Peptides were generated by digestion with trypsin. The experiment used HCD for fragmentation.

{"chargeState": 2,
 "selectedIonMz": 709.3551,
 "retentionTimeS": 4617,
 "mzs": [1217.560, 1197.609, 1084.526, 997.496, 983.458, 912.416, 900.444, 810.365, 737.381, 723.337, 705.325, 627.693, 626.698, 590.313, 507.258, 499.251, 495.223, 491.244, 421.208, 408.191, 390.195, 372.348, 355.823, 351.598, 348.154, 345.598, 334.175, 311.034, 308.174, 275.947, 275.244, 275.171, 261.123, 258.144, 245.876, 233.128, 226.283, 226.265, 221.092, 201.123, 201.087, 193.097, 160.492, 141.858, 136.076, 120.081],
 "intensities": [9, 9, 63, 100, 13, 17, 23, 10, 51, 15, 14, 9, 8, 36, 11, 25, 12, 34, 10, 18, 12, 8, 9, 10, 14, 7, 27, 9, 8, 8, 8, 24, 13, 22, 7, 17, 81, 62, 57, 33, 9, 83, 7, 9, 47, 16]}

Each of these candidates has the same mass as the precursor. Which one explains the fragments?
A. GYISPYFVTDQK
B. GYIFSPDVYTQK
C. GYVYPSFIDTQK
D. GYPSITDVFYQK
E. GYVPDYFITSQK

A - GYISPYFVTDQK. The counts of b and y ions that match are 13 for A, 5 for B, 4 for C, 4 for D and 3 for E.

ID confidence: very strong
Ions assigned:
120.081: immonium F
136.076: immonium Y
193.097: a2
201.123: internal IS
221.092: b2
233.128: internal PY-CO
258.144: y2-NH3
261.123: internal PY
275.171: y2
334.175: b3
348.154: internal SPY
390.195: y3
408.191: internal PYF
421.208: b4
491.244: y4
495.223: internal SPYF
499.251: y8²⁺
507.258: internal PYFV
590.313: y5
723.337: internal PYFVTD
737.381: y6
900.444: y7
997.496: y8
1084.526: y9
1197.609: y10